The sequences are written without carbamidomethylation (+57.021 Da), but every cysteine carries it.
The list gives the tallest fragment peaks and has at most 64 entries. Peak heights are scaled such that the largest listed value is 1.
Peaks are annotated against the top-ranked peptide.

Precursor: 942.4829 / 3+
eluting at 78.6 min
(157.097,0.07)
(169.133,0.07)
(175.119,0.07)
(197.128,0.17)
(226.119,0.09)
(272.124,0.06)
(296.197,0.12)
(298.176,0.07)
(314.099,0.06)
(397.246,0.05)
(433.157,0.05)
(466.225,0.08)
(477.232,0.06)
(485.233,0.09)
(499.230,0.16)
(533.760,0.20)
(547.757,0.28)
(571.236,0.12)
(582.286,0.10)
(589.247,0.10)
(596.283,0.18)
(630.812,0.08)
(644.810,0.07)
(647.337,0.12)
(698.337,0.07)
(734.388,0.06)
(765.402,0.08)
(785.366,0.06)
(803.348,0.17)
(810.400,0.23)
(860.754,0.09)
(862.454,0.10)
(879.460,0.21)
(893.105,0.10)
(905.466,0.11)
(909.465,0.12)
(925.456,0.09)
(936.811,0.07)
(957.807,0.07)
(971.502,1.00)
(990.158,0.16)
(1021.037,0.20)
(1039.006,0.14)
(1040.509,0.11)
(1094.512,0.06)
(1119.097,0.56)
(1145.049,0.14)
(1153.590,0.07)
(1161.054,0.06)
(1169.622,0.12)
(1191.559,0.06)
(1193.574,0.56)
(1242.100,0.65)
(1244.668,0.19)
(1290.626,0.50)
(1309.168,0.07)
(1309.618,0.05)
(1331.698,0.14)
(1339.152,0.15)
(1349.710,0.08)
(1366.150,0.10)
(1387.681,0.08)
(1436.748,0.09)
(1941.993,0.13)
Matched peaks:
734.388,y7
1244.668,y12
1331.698,y13 +S
879.460,y17++
1941.993,y19 +PS
971.502,y19++
1021.037,y20++ +V
1119.097,y22++ +PV
1169.622,y23++ +T
157.097,b2 +GV
272.124,b3 +D
589.247,b6 +SET
785.366,b8 +PV
571.236,b6-H2O
936.811,precursor-NH3+++
296.197,PVV internal
298.176,TPV internal
397.246,TPVV internal
433.157,DSET internal
Sequences that fit:
1. GVDSETPVVPSPSEISPGLKDCGLSLGK, very likely, 90%
Mods: only the fixed ones
Chemical formula: C121H201N31O44S
Error: +3.7 ppm
Matched intensity: 35%
Cleavages seen: 10 of 27
Source protein: Nucleolar protein 1 (Nop2, G3GUM9)
Residues: 703-730
Organism: Cricetulus griseus
Measured neutral mass: 2824.427 Da
Order not fixed by the main ion series: G1-V2, S4-E5, P7-V8, P10-S11, P12-I15, P17-D21, C22-K28
Likely also present: YGPQYGHPPPPPPPPDYGPHADSPVLMVYGLDQSK/4 at m/z 943.46, with y4 477.232, y6 647.337, b7 803.348, y7 810.400, y8 909.465, y9 1040.509, b10 1094.512, y10 1153.590, b11 1191.559, y12 1349.710, y13 1436.748

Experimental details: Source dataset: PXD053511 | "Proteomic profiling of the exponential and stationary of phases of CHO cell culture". Organism(s): Cricetulus griseus. The sample: strain: CHO-K1GS (non-antibody producing); material: cell pellet; medium: CD FortiCHO with 4 mM L-glutamine; treatment: cycloheximide before harvest; dose: 100 µg/ml for 5 min; time: 96 h (exponential phase). The protease here was trypsin. For these measurements the instrument was Orbitrap Eclipse and fragmentation was done by HCD.